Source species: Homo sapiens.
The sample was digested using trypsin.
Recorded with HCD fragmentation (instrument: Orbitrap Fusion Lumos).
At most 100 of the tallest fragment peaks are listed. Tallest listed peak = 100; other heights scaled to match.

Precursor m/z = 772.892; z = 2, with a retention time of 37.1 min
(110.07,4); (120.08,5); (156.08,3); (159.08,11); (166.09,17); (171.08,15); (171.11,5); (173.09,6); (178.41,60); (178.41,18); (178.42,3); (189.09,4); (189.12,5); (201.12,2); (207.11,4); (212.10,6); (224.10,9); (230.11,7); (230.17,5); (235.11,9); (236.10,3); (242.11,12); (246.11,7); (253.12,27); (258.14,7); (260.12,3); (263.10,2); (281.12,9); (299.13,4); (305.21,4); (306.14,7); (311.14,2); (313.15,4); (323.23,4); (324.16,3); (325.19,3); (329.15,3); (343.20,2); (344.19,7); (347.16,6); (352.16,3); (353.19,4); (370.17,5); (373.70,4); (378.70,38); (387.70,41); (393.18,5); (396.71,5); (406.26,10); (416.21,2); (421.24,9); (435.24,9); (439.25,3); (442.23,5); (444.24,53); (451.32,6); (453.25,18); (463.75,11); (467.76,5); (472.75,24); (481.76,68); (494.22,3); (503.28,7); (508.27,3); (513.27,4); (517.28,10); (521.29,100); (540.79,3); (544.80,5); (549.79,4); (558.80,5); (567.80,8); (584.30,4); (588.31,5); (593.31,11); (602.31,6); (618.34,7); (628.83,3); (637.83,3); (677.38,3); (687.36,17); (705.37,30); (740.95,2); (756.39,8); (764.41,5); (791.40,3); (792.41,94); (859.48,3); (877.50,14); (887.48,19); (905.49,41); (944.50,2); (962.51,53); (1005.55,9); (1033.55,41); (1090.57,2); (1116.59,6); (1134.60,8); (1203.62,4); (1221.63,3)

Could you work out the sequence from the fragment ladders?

Neutral precursor mass: 1543.769 Da, from m/z 772.892 at charge 2+.

y ions in order from the C-terminus, measured from water plus a proton (19.018):
y1 166.09: +147.07 = F
y2 253.12: +87.03 = S
y3 324.16: +71.04 = A
The last y ion falls 1220.62 short of MH+, which corresponds to an open gap

b series, N-terminal residue first, counted from a proton (1.007):
b1 406.26: +405.25 = T with the terminal +304.21
b2 521.29: +115.03 = D
b3 618.34: +97.05 = P
b4 705.37: +87.03 = S
b5 792.41: +87.04 = S
b6 905.49: +113.08 = L/I
b7 962.51: +57.02 = G
b8 1033.55: +71.04 = A
b9 1134.60: +101.05 = T
b10 1221.63: +87.03 = S
From the last b ion to the whole peptide (MH+, less water): 305.14 = an open gap

The peptide matched here is (+304.21)-TDPSSLGATSASF; its mass is calculated as 1543.769 Da. These steps cannot tell L from I.

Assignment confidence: high
What each peak is: 166.09: y1 +F; 253.12: y2 +S; 324.16: y3 +A; 406.26: b1 +(+304.21)-T; 521.29: b2 +D; 618.34: b3 +P; 705.37: b4 +S; 792.41: b5 +S; 905.49: b6 +L; 962.51: b7 +G; 1033.55: b8 +A; 1134.60: b9 +T; 1221.63: b10 +S; 235.11: y2-18; 306.14: y3-18; 393.18: y4-18; 494.22: y5-18; 503.28: b2-18; 687.36: b4-18; 887.48: b6-18; 944.50: b7-18; 1116.59: b9-18; 1203.62: b10-18; 677.38: a4; 764.41: a5; 877.50: a6; 1005.55: a8; 159.08: int SA; 171.08: int TS-18; 171.11: int LG; 173.09: int AT; 189.09: int TS; 201.12: int SL; 212.10: int GAT-18; 230.11: int GAT; 242.11: int ATS-18; 246.11: int SAS; 258.14: int SLG; 260.12: int ATS; 343.20: int LGAT; 347.16: int TSAS; 442.23: int PSSLG; 513.27: int PSSLGA; 120.08: immonium F; 305.21: tag ion